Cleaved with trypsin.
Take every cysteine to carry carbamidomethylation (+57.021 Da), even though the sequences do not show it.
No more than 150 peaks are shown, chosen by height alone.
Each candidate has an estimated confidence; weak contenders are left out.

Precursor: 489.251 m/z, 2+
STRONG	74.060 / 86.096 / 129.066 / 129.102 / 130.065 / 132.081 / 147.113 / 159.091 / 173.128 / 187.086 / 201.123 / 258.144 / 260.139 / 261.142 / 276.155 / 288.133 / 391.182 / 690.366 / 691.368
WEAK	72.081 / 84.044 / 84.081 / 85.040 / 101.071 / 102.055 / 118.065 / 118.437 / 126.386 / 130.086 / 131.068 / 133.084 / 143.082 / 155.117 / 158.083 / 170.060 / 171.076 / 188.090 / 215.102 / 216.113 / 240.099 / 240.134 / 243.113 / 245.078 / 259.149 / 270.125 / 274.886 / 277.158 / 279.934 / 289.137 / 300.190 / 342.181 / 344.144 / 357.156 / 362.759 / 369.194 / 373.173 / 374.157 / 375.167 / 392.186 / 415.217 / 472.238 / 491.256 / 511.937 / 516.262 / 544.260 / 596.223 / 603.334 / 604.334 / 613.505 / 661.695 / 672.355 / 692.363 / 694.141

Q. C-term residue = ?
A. Lysine, K.

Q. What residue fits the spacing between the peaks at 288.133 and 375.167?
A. A gap of 87.034 fits serine (S), residue mass 87.032.

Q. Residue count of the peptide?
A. Residues: 8.

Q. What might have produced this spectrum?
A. TWSIVDEK
Chance of being right: 0.99
Competing matches: none in contention

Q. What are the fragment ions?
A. 72.081 (V immonium), 74.060 (a1), 84.044 (E-H2O immonium), 84.081 (K-NH3 immonium), 86.096 (L/I immonium), 102.055 (E immonium), 129.102 (y1-H2O), 130.086 (y1-NH3), 147.113 (y1), 159.091 (W immonium), 173.128 (internal SI-CO), 201.123 (internal SI), 215.102 (internal VD), 245.078 (internal DE), 258.144 (y2-H2O), 259.149 (y2-H2O iso1), 260.139 (a2), 261.142 (a2 iso1), 270.125 (b2-H2O), 276.155 (y2), 277.158 (y2 iso1), 288.133 (b2), 289.137 (b2 iso1), 300.190 (internal SIV), 344.144 (internal VDE), 357.156 (b3-H2O), 373.173 (y3-H2O), 374.157 (y3-NH3), 375.167 (b3), 391.182 (y3), 392.186 (y3 iso1), 415.217 (internal SIVD), 472.238 (y4-H2O), 603.334 (y5), 604.334 (y5 iso1), 672.355 (y6-H2O), 690.366 (y6), 691.368 (y6 iso1)

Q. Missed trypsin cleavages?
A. No.

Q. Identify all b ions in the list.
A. b2 and b3.

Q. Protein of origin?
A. Peptidase S41 (B0X56_03870, A0ABD6QXG8, Helicobacter pylori), residues 443 to 450; it is shared, with other genes numbering 31.